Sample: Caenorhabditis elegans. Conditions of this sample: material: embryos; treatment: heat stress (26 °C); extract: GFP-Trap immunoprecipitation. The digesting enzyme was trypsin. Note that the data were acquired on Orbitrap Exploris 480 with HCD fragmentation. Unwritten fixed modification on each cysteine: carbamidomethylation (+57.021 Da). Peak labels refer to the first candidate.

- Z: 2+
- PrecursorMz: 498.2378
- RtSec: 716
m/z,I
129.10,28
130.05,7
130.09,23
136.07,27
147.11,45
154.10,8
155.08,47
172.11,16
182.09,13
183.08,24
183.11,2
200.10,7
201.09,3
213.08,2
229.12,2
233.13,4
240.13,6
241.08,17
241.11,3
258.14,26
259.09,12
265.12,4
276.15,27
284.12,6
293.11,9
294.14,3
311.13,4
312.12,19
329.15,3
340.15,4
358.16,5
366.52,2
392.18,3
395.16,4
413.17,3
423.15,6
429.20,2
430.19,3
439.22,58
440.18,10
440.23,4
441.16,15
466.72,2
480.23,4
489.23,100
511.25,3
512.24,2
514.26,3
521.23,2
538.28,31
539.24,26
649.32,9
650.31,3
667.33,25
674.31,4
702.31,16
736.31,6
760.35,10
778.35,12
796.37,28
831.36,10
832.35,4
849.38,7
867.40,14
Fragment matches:
- y(1), 147.11
- y(2), 276.15
- y(3), 439.22
- y(4), 538.28
- y(5), 667.33
- y(6), 796.37
- y(7), 867.40
- b(2), 200.10
- b(3), 329.15
- y(1)-H2O, 129.10
- y(1)-NH3, 130.09
- y(2)-H2O, 258.14
- y(6)-H2O, 778.35
- b(2)-H2O, 182.09
- b(2)-NH3, 183.08
- b(3)-H2O, 311.13
- b(3)-NH3, 312.12
- b(4)-H2O, 440.18
- b(4)-NH3, 441.16
- b(5)-H2O, 539.24
- b(6)-H2O, 702.31
- a(2), 172.11
- p-H2O²⁺, 489.23
- int AE, 201.09
- int EV, 229.12
- int EE-H2O, 241.08
- int EE, 259.09
- int YE-CO, 265.12
- int YE, 293.11
- int EEV-H2O, 340.15
- int EEV, 358.16
- int EVY, 392.18
- immonium Y, 136.07
Rank 1: QAEEVYEK [firm]
Modifications: none
Calculated mass: 994.4607 Da
Matched intensity: 78%
Bond coverage: 7 of 7
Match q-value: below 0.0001
From protein: Importin N-terminal domain-containing protein (imb-3, Q9N5V3)
Residues: 23-30
Species: Caenorhabditis elegans
Observed mass: 994.461 Da